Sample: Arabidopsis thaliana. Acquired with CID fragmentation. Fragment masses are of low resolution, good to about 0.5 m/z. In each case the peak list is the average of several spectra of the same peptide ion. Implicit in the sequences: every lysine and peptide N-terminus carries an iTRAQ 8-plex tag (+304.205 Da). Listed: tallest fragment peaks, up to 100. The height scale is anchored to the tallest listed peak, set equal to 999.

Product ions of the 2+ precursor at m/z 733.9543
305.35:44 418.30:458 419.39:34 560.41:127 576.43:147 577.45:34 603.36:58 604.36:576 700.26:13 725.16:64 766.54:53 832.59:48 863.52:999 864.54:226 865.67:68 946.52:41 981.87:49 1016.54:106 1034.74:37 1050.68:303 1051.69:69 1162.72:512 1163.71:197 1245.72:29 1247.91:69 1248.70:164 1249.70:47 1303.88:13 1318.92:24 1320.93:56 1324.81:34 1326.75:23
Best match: LWPMLAK
Probability correct: 98%
Intensity explained: 57%
Cleavages seen: 5 of 6
Interpreted peaks: {"b1": 418.30, "b1 13C": 419.39, "a2": 576.43, "b2": 604.36, "p-H2O^2+": 725.16, "y4": 766.54, "b4": 832.59, "y5": 863.52, "y5 13C": 864.54, "b6": 1016.54}